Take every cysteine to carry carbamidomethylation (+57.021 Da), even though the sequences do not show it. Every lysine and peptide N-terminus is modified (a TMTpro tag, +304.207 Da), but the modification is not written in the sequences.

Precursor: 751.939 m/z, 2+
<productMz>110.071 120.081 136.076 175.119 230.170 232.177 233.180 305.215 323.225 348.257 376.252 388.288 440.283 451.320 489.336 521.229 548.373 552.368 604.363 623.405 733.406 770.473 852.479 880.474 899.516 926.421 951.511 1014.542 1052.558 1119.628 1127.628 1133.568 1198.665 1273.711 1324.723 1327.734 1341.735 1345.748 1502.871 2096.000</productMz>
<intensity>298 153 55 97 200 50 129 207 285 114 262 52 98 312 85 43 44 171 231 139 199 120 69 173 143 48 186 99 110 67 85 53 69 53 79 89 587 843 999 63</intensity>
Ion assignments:
451.320,y1 +K
552.368,y2 +T
623.405,y3 +A
770.473,y4 +F
899.516,y5 +E
1014.542,y6 +D
1127.628,y7 +L
376.252,b1 +A
489.336,b2 +L
604.363,b3 +D
733.406,b4 +E
880.474,b5 +F
951.511,b6 +A
1052.558,b7 +T
348.257,a1
852.479,a5
1502.871,prec
120.081,imm F
305.215,whole tag
Suggested sequence: ALDEFATK (prob. 99%)
Modified residues: only the fixed ones | Theoretical neutral mass: 1501.8637 Da | Share of listed intensity explained: 54% | Bonds covered: 7 of 7 | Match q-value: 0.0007 | Measured neutral mass: 1501.863 Da

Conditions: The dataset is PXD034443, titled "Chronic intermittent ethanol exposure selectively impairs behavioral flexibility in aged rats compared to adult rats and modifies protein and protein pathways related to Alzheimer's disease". The sample is from Rattus norvegicus. The sample: material: hippocampus; time: aged (70 weeks old at start); tmt mix: ethanol gavage and water gavage rats; fraction: 2. Digested with trypsin. Mass spectrometer used: Q Exactive HF.